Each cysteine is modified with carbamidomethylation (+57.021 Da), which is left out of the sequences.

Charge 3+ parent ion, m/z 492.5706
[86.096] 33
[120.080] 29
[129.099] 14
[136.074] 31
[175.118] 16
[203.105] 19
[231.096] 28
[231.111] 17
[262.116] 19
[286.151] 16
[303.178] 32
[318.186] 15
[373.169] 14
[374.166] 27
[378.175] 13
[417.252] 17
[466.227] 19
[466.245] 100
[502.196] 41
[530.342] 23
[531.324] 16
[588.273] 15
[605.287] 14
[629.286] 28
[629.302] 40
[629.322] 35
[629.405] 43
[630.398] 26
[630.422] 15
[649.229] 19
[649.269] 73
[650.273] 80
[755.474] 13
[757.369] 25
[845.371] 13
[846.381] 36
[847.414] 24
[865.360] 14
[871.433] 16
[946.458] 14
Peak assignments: 86.096 imm(L/I); 120.080 imm(F); 136.074 imm(Y); 175.118 y_1+; 203.105 a_2+; 231.096 b_2+; 262.116 internal-FN; 286.151 y_2-NH3+; 303.178 y_2+; 378.175 b_3+; 466.245 y_3+; 588.273 b_5-NH3+; 605.287 b_5+; 629.302 y_4+; 757.369 y_5+; 847.414 b_7+; 871.433 y_6+
Proposed peptide: TEFNLNQYYQR (confident)
Modifications: none
Formula: C66H94N18O21
Calculated mass: 1474.6841 Da
Share of listed intensity explained: 43%
Order taken from the database: T1-E2, N4-L5

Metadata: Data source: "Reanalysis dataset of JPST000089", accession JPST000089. The sample originates from Homo sapiens. Experimental condition: strain: TIG-120; material: dermal fibroblast cells. Cleavage enzyme: trypsin. Acquisition was done on TripleTOF 5600.